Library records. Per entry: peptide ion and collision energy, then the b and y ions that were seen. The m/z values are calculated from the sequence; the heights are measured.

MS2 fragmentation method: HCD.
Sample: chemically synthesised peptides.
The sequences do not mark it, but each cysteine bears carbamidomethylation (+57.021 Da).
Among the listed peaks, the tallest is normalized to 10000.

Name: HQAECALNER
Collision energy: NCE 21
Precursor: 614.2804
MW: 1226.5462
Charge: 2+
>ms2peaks
175.119 Th, 600 <y1>
266.125 Th, 6899 <b2>
337.162 Th, 800 <b3>
418.204 Th, 700 <y3>
466.204 Th, 700 <b4>
531.289 Th, 400 <y4>
545.751 Th, 4900 <y9 2+>
602.326 Th, 400 <y5>
697.272 Th, 300 <b6>
762.356 Th, 1300 <y6>
810.356 Th, 400 <b7>
891.399 Th, 1500 <y7>
962.436 Th, 10000 <y8>
1053.442 Th, 500 <b9>
1090.495 Th, 3000 <y9>

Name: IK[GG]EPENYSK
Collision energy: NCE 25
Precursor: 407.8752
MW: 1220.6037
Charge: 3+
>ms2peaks
147.113 Th, 1400 <y1>
178.618 Th, 300 <b2 2+>
199.108 Th, 500 <y3 2+>
234.145 Th, 4299 <y2>
243.140 Th, 1400 <b3 2+>
256.129 Th, 300 <y4 2+>
291.666 Th, 1000 <b4 2+>
356.187 Th, 400 <b5 2+>
356.229 Th, 1600 <b2>
369.177 Th, 4099 <y6 2+>
397.208 Th, 4600 <y3>
413.209 Th, 200 <b6 2+>
485.272 Th, 5801 <b3>
494.740 Th, 100 <b7 2+>
511.251 Th, 10000 <y4>
554.767 Th, 1700 <y8 2+>
582.325 Th, 1300 <b4>
640.294 Th, 1801 <y5>
711.367 Th, 1200 <b5>
737.346 Th, 5000 <y6>
825.410 Th, 500 <b6>
866.389 Th, 900 <y7>

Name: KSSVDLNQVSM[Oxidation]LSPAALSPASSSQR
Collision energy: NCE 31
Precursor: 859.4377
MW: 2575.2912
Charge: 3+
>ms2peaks
175.119 Th, 900 <y1>
216.134 Th, 200 <b2>
303.178 Th, 200 <y2>
366.685 Th, 1100 <y7 2+>
372.698 Th, 200 <b7 2+>
390.210 Th, 300 <y3>
402.235 Th, 500 <b4>
410.201 Th, 300 <y8 2+>
436.727 Th, 500 <b8 2+>
477.242 Th, 500 <y4>
486.261 Th, 400 <b9 2+>
502.262 Th, 100 <y10 2+>
517.262 Th, 600 <b5>
529.777 Th, 300 <b10 2+>
564.274 Th, 1100 <y5>
586.307 Th, 1400 <y12 2+>
603.295 Th, 500 <b11 2+>
629.823 Th, 200 <y13 2+>
630.346 Th, 1000 <b6>
635.311 Th, 800 <y6>
659.837 Th, 200 <b12 2+>
686.365 Th, 200 <y14 2+>
703.353 Th, 800 <b13 2+>
732.363 Th, 10000 <y7>
744.389 Th, 700 <b7>
751.880 Th, 300 <b14 2+>
787.398 Th, 400 <b15 2+>
803.399 Th, 100 <y16 2+>
819.396 Th, 7202 <y8>
822.917 Th, 100 <b16 2+>
872.447 Th, 1400 <b8>
932.480 Th, 3799 <y9>
971.516 Th, 1899 <b9>
1003.517 Th, 2700 <y10>
1050.536 Th, 200 <b21 2+>
1058.548 Th, 800 <b10>
1074.554 Th, 1400 <y11>
1171.607 Th, 9199 <y12>
1205.583 Th, 600 <b11>
1258.639 Th, 1600 <y13>
1318.667 Th, 600 <b12>
1371.723 Th, 300 <y14>
1405.699 Th, 1000 <b13>

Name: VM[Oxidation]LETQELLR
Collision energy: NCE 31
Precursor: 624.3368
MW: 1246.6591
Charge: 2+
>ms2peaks
175.119 Th, 800 <y1>
247.111 Th, 2900 <b2>
288.203 Th, 400 <y2>
360.195 Th, 800 <b3>
401.287 Th, 500 <y3>
489.238 Th, 200 <b4>
530.330 Th, 500 <y4>
574.803 Th, 400 <y9 2+>
658.388 Th, 1000 <y5>
759.436 Th, 3301 <y6>
888.479 Th, 3999 <y7>
1001.563 Th, 10000 <y8>
1148.598 Th, 300 <y9>

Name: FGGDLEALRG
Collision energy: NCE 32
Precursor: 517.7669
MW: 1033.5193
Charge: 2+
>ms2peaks
205.097 Th, 2600 <b2>
232.140 Th, 500 <y2>
262.119 Th, 900 <b3>
345.224 Th, 500 <y3>
377.146 Th, 1500 <b4>
416.262 Th, 3301 <y4>
545.304 Th, 4299 <y5>
658.388 Th, 3799 <y6>
773.415 Th, 1801 <y7>
830.437 Th, 4900 <y8>
887.458 Th, 10000 <y9>

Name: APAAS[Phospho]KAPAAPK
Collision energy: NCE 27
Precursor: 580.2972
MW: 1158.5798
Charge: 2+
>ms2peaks
147.113 Th, 1400 <y1>
169.097 Th, 1899 <b2>
240.134 Th, 1700 <b3>
244.166 Th, 10000 <y2>
311.171 Th, 1899 <b4>
315.203 Th, 1500 <y3>
483.293 Th, 3899 <y5>
496.252 Th, 3999 <y10 2+>
507.244 Th, 700 <b11 2+>
544.779 Th, 6499 <y11 2+>
554.330 Th, 2100 <y6>
606.265 Th, 1300 <b6>
677.302 Th, 2000 <b7>
682.425 Th, 900 <y7>
845.392 Th, 1100 <b9>
849.423 Th, 1300 <y8>
916.429 Th, 5200 <b10>
920.460 Th, 900 <y9>
991.497 Th, 1300 <y10>

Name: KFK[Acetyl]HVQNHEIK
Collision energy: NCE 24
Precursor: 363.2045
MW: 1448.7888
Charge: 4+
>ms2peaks
147.113 Th, 4900 <y1>
260.197 Th, 4299 <y2>
263.653 Th, 2200 <y4 2+>
289.828 Th, 300 <y7 3+>
292.171 Th, 1600 <b4 2+>
320.674 Th, 200 <y5 2+>
335.514 Th, 1300 <y8 3+>
341.705 Th, 300 <b5 2+>
354.526 Th, 900 <b8 3+>
384.704 Th, 900 <y6 2+>
389.239 Th, 1899 <y3>
397.540 Th, 2200 <b9 3+>
405.735 Th, 1000 <b6 2+>
434.238 Th, 3501 <y7 2+>
435.235 Th, 1700 <b10 3+>
441.239 Th, 10000 <y10 3+>
446.276 Th, 700 <b3>
462.756 Th, 2200 <b7 2+>
502.767 Th, 3101 <y8 2+>
526.298 Th, 900 <y4>
531.286 Th, 2400 <b8 2+>
583.335 Th, 2000 <b4>
587.820 Th, 2000 <y9 2+>
595.807 Th, 1801 <b9 2+>
640.341 Th, 1801 <y5>
682.404 Th, 600 <b5>
768.400 Th, 900 <y6>
924.505 Th, 200 <b7>

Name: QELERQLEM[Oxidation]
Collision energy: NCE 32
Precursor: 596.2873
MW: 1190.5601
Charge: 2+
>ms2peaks
166.053 Th, 10000 <y1>
258.108 Th, 3296 <b2>
295.096 Th, 1591 <y2>
371.193 Th, 795 <b3>
408.180 Th, 682 <y3>
513.764 Th, 1136 <b8 2+>
656.336 Th, 1932 <b5>
692.340 Th, 1932 <y5>
784.395 Th, 1023 <b6>
821.382 Th, 3635 <y6>
897.479 Th, 2046 <b7>
934.466 Th, 6816 <y7>
1026.521 Th, 2500 <b8>
1063.509 Th, 1023 <y8>

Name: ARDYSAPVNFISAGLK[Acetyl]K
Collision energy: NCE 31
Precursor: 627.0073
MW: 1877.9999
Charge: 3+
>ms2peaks
147.113 Th, 400 <y1>
317.218 Th, 2100 <y2>
332.656 Th, 100 <b6 2+>
379.742 Th, 100 <y7 2+>
381.182 Th, 2000 <b7 2+>
430.302 Th, 400 <y3>
430.717 Th, 300 <b8 2+>
487.324 Th, 2300 <y4>
487.738 Th, 800 <b9 2+>
506.236 Th, 100 <b4>
558.361 Th, 2100 <y5>
561.272 Th, 3101 <b10 2+>
593.268 Th, 500 <b5>
608.358 Th, 200 <y11 2+>
645.393 Th, 10000 <y6>
664.305 Th, 7500 <b6>
758.477 Th, 3601 <y7>
768.925 Th, 300 <y14 2+>
860.426 Th, 3101 <b8>
905.545 Th, 1400 <y8>
974.469 Th, 4800 <b9>
1019.588 Th, 1801 <y9>
1118.657 Th, 100 <y10>
1121.537 Th, 2600 <b10>

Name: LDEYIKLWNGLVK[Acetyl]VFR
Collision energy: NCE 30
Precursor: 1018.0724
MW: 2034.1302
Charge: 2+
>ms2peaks
175.119 Th, 1000 <y1>
229.118 Th, 1700 <b2>
322.187 Th, 900 <y2>
358.161 Th, 3899 <b3>
421.256 Th, 700 <y3>
521.224 Th, 6699 <b4>
591.361 Th, 1400 <y4>
634.308 Th, 2100 <b5>
690.430 Th, 800 <y5>
701.422 Th, 3201 <y11 2+>
757.964 Th, 900 <y12 2+>
762.403 Th, 800 <b6>
803.514 Th, 400 <y6>
839.496 Th, 500 <y13 2+>
857.482 Th, 1400 <b14 2+>
860.535 Th, 2500 <y7>
875.487 Th, 3701 <b7>
904.017 Th, 1200 <y14 2+>
974.578 Th, 4900 <y8>
1061.567 Th, 1000 <b8>
1160.657 Th, 10000 <y9>
1175.609 Th, 200 <b9>
1273.742 Th, 7300 <y10>
1401.837 Th, 4099 <y11>
1514.921 Th, 700 <y12>

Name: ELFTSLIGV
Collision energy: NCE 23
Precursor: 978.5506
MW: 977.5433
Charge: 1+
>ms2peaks
243.134 Th, 200 <b2>
288.192 Th, 300 <y3>
390.202 Th, 300 <b3>
401.276 Th, 300 <y4>
488.308 Th, 500 <y5>
491.250 Th, 800 <b4>
578.282 Th, 1500 <b5>
589.356 Th, 700 <y6>
691.366 Th, 9399 <b6>
736.424 Th, 600 <y7>
804.450 Th, 10000 <b7>
861.472 Th, 2000 <b8>

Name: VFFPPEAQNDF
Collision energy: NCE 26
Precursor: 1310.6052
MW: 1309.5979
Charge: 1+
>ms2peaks
491.265 Th, 100 <b4>
717.361 Th, 300 <b6>
788.398 Th, 800 <b7>
820.347 Th, 500 <y7>
916.456 Th, 600 <b8>
917.400 Th, 10000 <y8>
1030.499 Th, 200 <b9>
1064.468 Th, 2000 <y9>
1145.526 Th, 200 <b10>

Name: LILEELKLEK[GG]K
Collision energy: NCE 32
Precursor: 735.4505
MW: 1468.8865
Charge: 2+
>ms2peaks
147.113 Th, 2400 <y1>
227.175 Th, 7998 <b2>
340.259 Th, 1801 <b3>
389.251 Th, 3501 <y2>
469.302 Th, 1400 <b4>
518.293 Th, 2000 <y3>
565.824 Th, 2200 <y8 2+>
598.345 Th, 2000 <b5>
622.366 Th, 10000 <y9 2+>
631.377 Th, 4399 <y4>
678.909 Th, 2500 <y10 2+>
711.429 Th, 1100 <b6>
759.472 Th, 5298 <y5>
872.556 Th, 3101 <y6>
952.608 Th, 1200 <b8>
1001.599 Th, 3799 <y7>
1081.650 Th, 1801 <b9>
1130.642 Th, 4600 <y8>
1243.726 Th, 8301 <y9>

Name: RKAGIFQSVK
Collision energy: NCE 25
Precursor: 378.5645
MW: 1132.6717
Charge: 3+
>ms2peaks
143.105 Th, 100 <b2 2+>
147.113 Th, 6099 <y1>
178.624 Th, 300 <b3 2+>
207.135 Th, 400 <b4 2+>
231.140 Th, 200 <y4 2+>
246.181 Th, 1000 <y2>
263.677 Th, 2200 <b5 2+>
285.203 Th, 900 <b2>
304.674 Th, 3201 <y5 2+>
333.213 Th, 3899 <y3>
337.211 Th, 800 <b6 2+>
356.240 Th, 1100 <b3>
361.216 Th, 300 <y6 2+>
401.240 Th, 1400 <b7 2+>
413.262 Th, 2300 <b4>
425.245 Th, 100 <y8 2+>
444.756 Th, 3501 <b8 2+>
461.272 Th, 4099 <y4>
494.290 Th, 800 <b9 2+>
526.346 Th, 3101 <b5>
608.340 Th, 10000 <y5>
673.414 Th, 800 <b6>
721.424 Th, 300 <y6>
778.446 Th, 400 <y7>
801.473 Th, 300 <b7>
849.483 Th, 100 <y8>
888.505 Th, 600 <b8>